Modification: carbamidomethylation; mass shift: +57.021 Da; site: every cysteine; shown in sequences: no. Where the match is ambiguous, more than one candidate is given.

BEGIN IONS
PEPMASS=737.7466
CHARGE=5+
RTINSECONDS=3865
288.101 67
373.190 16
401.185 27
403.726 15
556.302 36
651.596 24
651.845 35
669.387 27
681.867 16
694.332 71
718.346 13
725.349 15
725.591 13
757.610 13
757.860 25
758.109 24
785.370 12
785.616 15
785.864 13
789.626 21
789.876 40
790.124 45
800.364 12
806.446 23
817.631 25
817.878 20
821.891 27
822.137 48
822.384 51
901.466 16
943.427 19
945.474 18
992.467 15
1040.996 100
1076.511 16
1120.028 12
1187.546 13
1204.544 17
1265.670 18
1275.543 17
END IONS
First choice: (+42.01)-MNLEQERPFVCSAPGCSQRFPTEDHLMIHR
Confidence: strong
Runners-up: n/a
Molecular formula: C156H242N48O48S4 | Monoisotopic mass: 3683.6854 Da | Error: +3.0 ppm | Intensity explained: 45% | Protein match: Cyclic AMP-responsive element-binding protein 5 (CREB5, Q02930) | Residues: 8-37 | Taxon: Homo sapiens | Measured neutral mass: 3683.697 Da
Fragment assignments: 288.101 b2; 373.190 a3; 401.185 b3; 403.726 y6++; 556.302 y4; 669.387 y5; 694.332 y17+++; 800.364 y20+++; 806.446 y6; 943.427 b7; 992.467 y16++; 1040.996 y17++; 1076.511 y18++; 1120.028 y19++; 1187.546 b9

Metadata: organism=Homo sapiens. Enzyme: trypsin. The technique used to fragment the peptides was HCD.